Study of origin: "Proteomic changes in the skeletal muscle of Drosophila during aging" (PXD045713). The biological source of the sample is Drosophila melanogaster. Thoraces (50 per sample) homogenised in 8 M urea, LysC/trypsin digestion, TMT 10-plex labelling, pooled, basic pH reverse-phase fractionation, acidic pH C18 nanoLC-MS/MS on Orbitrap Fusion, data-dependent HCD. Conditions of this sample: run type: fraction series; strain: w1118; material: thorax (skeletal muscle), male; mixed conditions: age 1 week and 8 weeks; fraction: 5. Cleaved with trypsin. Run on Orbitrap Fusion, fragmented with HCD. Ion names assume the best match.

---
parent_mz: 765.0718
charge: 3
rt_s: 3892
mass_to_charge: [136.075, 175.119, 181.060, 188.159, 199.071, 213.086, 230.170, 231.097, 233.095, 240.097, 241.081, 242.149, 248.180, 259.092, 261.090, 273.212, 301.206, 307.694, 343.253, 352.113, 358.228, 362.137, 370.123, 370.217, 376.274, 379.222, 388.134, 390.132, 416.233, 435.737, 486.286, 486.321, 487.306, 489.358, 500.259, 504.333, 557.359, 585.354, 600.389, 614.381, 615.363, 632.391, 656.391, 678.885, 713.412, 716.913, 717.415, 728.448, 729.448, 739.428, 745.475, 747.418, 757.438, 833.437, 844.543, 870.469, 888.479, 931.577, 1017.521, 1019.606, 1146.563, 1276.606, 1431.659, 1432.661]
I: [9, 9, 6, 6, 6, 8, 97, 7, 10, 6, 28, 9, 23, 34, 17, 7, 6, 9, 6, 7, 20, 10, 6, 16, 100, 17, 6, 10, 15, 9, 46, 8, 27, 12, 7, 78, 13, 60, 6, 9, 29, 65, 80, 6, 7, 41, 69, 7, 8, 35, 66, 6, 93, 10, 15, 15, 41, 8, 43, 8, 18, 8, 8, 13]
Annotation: 376.274 y1, 230.170 tag ion, 757.438 b5, 656.391 b4, 504.333 y2, 745.475 y4, 632.391 y3, 585.354 b3, 486.286 b2, 1017.521 b7, 888.479 b6, 739.428 b5-H2O, 259.092 internal EE, 615.363 y3-NH3, 241.081 internal EE-H2O, 487.306 y2-NH3, 358.228 b1, 1146.563 b8, 261.090 internal ME, 870.469 b6-H2O, 844.543 y5, 557.359 a3, 1432.661 b11-H2O isotope, 390.132 internal MEE, 362.137 internal TME, 233.095 internal TM, 614.381 y3-H2O, 242.149 internal LQ, 729.448 a5, 931.577 y6, 486.321 y2-H2O, 1431.659 b11-H2O, 728.448 y4-NH3, 231.097 internal EE-CO, 370.123 internal EEE-H2O, 388.134 internal EEE
Peptide call: [TMT6plex]-QQVATMEEESSVLQQK[TMT6plex]
Probability: 0.99
Other contenders: none found
Calculated mass: 2292.2037 Da | Precursor mass error: -4.4 ppm | Share of listed intensity explained: 77% | Bonds covered: 14 of 15 | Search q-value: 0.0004 | Observed mass: 2292.194 Da